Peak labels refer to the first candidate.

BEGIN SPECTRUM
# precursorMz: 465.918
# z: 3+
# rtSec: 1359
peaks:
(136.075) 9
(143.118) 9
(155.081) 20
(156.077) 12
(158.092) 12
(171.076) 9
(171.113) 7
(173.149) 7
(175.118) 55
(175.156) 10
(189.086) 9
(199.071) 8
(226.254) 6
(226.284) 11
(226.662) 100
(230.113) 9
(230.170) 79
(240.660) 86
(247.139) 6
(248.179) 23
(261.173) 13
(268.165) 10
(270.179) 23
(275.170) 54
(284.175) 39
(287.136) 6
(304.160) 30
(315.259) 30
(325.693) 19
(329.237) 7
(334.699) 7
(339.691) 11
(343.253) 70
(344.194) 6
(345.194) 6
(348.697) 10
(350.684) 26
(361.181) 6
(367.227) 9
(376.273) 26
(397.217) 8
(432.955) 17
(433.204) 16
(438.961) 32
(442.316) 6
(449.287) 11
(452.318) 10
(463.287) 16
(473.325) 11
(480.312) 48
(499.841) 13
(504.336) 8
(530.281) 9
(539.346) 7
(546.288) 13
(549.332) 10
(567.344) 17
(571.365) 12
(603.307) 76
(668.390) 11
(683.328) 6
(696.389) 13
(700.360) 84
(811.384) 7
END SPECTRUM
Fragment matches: {"y1": 175.118, "y2": 304.160, "y3": 433.204, "y4": 546.288, "y5": 603.307, "y6": 700.360, "y6^2+": 350.684, "b1": 343.253, "b2": 480.312, "b2^2+": 240.660, "b3": 567.344, "b3^2+": 284.175, "b4": 696.389, "b4^2+": 348.697, "y1-NH3": 158.092, "y2-NH3": 287.136, "y6-NH3": 683.328, "b3-H2O": 549.332, "b3-H2O^2+": 275.170, "b4-H2O^2+": 339.691, "a1": 315.259, "a2": 452.318, "a3": 539.346, "a4": 668.390, "internal-GL-CO": 143.118, "internal-PG": 155.081, "internal-GL": 171.113, "internal-PGL": 268.165, "tag ion": 230.170}
Match: [TMT6plex]-LHSEPGLEER
Confidence: 99%
Modified residues: a TMT 6/10/11-plex tag on the N-terminus
Explained intensity: 64%
Bond coverage: 9 of 9
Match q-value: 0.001
Species: Homo sapiens
Cleavage: one end was not made by the enzyme

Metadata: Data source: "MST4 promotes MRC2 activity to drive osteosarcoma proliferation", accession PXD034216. The sample derives from Homo sapiens. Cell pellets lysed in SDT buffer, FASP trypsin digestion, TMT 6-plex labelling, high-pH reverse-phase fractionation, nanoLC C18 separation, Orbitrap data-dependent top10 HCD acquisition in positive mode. The sample: strain: SaOS-2; material: osteosarcoma cells; tmt mix: MST4 overexpression and empty vector control, three replicates each. The digest was prepared with trypsin. Instrument: Orbitrap Fusion (fragmentation by HCD).